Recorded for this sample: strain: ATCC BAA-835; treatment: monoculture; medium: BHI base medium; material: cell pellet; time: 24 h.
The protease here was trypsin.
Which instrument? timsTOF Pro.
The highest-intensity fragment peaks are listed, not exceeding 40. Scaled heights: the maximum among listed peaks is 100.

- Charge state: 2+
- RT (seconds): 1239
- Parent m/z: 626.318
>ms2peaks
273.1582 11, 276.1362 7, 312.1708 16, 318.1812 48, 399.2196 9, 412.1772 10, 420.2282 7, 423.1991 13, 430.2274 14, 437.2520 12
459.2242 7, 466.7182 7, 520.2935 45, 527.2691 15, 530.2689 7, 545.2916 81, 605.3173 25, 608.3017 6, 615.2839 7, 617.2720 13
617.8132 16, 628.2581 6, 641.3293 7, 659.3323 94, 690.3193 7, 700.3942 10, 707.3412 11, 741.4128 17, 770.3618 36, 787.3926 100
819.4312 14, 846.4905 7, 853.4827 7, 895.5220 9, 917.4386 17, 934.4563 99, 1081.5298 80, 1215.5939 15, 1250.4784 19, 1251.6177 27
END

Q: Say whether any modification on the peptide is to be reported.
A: Nope.

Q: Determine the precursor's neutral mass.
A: By the relation M = (m/z − 1.00728) × 2, M is 1250.621 Da.

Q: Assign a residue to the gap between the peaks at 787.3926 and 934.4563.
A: The gap comes to 147.0637. The residue that fits is phenylalanine (F), residue mass 147.0684.

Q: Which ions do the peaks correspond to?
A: 276.1362 (internal FQ); 318.1812 (b3); 423.1991 (internal FFQ); 430.2274 (y4-H2O); 459.2242 (y8-NH3++); 545.2916 (y5); 617.8132 (parent-NH3++); 641.3293 (y6-H2O); 659.3323 (y6); 690.3193 (b6-NH3); 707.3412 (b6); 770.3618 (y7-NH3); 787.3926 (y7); 917.4386 (y8-NH3); 934.4563 (y8); 1081.5298 (y9)

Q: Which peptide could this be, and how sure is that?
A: GLFFQNPEATK, 0.99

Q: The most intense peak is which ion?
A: The signal at m/z 787.3926 is annotated y7: the last 7 residues (QNPEATK), charge 1+.

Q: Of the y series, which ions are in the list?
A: y5, y6, y7, y8 and y9.

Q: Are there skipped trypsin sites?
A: No missed sites.